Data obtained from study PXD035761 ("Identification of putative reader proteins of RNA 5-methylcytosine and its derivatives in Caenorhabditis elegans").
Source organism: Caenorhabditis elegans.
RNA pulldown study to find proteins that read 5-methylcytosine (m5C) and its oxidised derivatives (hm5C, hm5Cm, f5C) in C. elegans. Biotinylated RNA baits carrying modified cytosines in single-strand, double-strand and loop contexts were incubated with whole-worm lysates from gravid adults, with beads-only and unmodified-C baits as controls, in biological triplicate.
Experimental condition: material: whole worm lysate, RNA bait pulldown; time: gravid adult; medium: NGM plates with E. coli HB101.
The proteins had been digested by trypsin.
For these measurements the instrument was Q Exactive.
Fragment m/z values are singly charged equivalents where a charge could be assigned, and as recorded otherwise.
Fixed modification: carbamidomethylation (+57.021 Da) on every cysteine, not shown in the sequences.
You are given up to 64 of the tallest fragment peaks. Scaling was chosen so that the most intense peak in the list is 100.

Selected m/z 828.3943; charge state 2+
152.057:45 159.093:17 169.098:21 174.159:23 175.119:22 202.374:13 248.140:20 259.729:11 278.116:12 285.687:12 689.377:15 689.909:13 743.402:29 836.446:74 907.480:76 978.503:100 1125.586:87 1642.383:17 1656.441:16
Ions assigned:
- y_1, 175.119
- y_5, 689.377
- y_6, 836.446
- y_7, 907.480
- y_9, 1125.586
Sequence: ASDEQFAAFQIICR (prob. 90%)
Modified residues: only the fixed ones
Calculated mass: 1654.7773 Da
Bond coverage: 5 of 13
Protein's organism: Caenorhabditis elegans
Measured neutral mass: 1654.774 Da